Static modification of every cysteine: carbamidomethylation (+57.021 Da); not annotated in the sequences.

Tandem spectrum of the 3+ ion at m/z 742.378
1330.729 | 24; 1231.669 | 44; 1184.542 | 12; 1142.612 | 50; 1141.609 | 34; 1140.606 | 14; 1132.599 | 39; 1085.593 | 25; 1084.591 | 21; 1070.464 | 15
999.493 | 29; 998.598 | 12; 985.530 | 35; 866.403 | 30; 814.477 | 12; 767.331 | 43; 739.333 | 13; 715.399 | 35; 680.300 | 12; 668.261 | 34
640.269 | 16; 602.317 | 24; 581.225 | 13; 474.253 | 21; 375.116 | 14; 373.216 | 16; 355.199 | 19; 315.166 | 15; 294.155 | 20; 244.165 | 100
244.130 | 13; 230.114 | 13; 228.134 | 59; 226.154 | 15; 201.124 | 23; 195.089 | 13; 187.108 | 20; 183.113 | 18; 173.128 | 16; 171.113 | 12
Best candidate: AGVSGDDVGHVVFGNVIQTEPK (high, 99%)
Molecular formula: C97H153N27O33; Calculated monoisotopic mass: 2224.1124 Da; Matched intensity: 56%; Bond coverage: 11 of 21; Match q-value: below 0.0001; Protein's organism: Cupriavidus metallidurans; Order not shown by the fragments: A1-V3, G5-H10, G14-V16, P21-K22
Ions assigned:
244.17 → y2
187.11 → y3²⁺
474.25 → y4
602.32 → y5
715.40 → y6
985.53 → y9
1132.60 → y10
1231.67 → y11
1330.73 → y12
999.49 → y19²⁺
228.13 → b3
315.17 → b4
226.15 → y2-H2O
355.20 → y3-H2O
195.09 → internal GH
230.11 → internal QT
244.13 → internal GVS
294.16 → internal VGH
375.12 → internal SGDD

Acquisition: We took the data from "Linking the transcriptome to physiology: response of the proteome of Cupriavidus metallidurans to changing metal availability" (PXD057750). Taxonomy: Cupriavidus metallidurans CH34. Sample details: medium: Tris-buffered mineral salt medium with sodium gluconate. Digest: trypsin. Tandem mass spectra were obtained on Orbitrap Exploris 480 by means of HCD fragmentation.